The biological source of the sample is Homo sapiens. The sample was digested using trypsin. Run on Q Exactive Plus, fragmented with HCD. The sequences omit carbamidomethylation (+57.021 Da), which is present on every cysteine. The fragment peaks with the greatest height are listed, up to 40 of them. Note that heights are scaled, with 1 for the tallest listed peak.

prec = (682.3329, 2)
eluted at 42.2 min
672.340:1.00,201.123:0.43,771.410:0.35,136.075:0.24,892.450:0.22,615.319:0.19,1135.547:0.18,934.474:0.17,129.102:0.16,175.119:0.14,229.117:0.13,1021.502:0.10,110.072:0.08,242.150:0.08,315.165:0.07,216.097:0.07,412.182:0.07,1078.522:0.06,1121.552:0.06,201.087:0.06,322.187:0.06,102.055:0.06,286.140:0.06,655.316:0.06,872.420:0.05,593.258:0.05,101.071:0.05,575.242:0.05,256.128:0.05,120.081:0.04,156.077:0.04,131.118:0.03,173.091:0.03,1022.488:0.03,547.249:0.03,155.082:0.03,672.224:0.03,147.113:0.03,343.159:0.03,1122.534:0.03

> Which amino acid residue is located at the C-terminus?
R, arginine.

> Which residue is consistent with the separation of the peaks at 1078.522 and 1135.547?
Spacing 57.025 -> glycine (G), residue mass 57.021.

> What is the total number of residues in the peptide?
13 residues.

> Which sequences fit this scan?
DLGGSYVGPTQNR
Estimated probability: 0.99

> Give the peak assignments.
y6 = 672.340, a2 = 201.123, y7 = 771.410, imm Y = 136.075, y5 = 615.319, y11 = 1135.547, y8 = 934.474, y1 = 175.119, b2 = 229.117, y9 = 1021.502, a4 = 315.165, b5-H2O = 412.182, y10 = 1078.522, b3 = 286.140, y6-NH3 = 655.316, b6 = 593.258, imm Q = 101.071, b6-H2O = 575.242, internal GPT = 256.128, internal GP = 155.082, b4 = 343.159

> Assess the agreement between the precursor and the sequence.
Expected m/z 682.3337; deviation -1.1 ppm.

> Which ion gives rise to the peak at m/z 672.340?
m/z 672.340 is assigned as y6, that is, the last 6 residues (GPTQNR), charge 1+.